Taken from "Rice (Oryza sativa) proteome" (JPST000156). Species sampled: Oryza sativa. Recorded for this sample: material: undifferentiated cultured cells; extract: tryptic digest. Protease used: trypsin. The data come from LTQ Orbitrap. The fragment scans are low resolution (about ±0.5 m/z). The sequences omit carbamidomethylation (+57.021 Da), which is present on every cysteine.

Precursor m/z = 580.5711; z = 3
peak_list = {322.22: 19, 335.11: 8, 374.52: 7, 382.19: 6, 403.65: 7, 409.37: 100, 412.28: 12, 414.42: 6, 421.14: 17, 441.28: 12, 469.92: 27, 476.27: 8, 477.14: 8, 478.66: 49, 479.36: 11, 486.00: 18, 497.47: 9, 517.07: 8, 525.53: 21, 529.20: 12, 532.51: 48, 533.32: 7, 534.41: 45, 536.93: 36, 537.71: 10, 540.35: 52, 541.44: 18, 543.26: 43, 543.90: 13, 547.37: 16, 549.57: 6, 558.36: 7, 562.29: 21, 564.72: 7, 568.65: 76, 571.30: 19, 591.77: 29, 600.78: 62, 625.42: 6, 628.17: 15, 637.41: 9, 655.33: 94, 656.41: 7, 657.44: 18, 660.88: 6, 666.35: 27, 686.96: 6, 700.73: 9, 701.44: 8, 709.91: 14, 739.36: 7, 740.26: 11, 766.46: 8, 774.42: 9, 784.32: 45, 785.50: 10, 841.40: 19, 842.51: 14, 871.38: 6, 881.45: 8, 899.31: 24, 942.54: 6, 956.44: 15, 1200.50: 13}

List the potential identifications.
MLHDQDTDEDMSFR - 99%

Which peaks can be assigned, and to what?
322.22 y2, 409.37 y3, 540.35 y4, 655.33 y5, 784.32 y6, 899.31 y7, 558.36 y9²⁺, 536.93 y13³⁺, 382.19 b3, 625.42 b5, 740.26 b6, 841.40 b7, 421.14 b7²⁺, 956.44 b8, 478.66 b8²⁺, 543.26 b9²⁺, 1200.50 b10, 600.78 b10²⁺, 666.35 b11²⁺, 709.91 b12²⁺, 637.41 y5-H2O, 441.28 y7-H2O²⁺, 739.36 y12-H2O²⁺, 412.28 b7-H2O²⁺, 469.92 b8-H2O²⁺, 534.41 b9-H2O²⁺, 591.77 b10-H2O²⁺, 657.44 b11-H2O²⁺, 774.42 b13-H2O²⁺, 541.44 y4+i, 656.41 y5+i, 785.50 y6+i

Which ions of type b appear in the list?
b3, b5, b6, b7, b8, b9, b10, b11 and b12.